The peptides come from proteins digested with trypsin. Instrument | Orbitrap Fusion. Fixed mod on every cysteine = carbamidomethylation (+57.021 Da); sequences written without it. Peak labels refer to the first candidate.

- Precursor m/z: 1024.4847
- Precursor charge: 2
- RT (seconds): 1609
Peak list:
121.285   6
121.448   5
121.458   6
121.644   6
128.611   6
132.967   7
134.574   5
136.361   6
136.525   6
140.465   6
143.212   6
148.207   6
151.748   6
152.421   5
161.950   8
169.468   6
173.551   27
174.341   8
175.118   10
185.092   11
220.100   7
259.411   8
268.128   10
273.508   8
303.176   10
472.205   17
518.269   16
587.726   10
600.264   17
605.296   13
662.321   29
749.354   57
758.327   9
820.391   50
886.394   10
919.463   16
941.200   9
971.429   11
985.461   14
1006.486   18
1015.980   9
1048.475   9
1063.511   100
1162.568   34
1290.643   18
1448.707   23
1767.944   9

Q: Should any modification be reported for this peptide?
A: Negative.

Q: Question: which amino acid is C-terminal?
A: Arginine, R.

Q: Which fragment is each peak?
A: 175.118 -> y1 +R; 303.176 -> y2 +Q; 518.269 -> y4 +SQ; 605.296 -> y5 +S; 662.321 -> y6 +G; 749.354 -> y7 +S; 820.391 -> y8 +A; 919.463 -> y9 +V; 1006.486 -> y10 +S; 1063.511 -> y11 +G; 1162.568 -> y12 +V; 1290.643 -> y13 +Q; 1448.707 -> y15 +GT; 185.092 -> b2 +SP; 472.205 -> b5 +TAD; 600.264 -> b6 +Q; 758.327 -> b8 +GT; 886.394 -> b9 +Q; 985.461 -> b10 +V; 268.128 -> b3-H2O; 1015.980 -> parent-NH3++

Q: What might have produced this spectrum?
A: SPTADQGTQVGSVASGSSQQR, 99%

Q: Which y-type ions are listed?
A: y1, y2, y4, y5, y6, y7, y8, y9, y10, y11, y12, y13 and y15.

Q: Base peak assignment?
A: m/z 1063.511 is identified as y11, representing the last 11 residues (GSVASGSSQQR), charge 1+.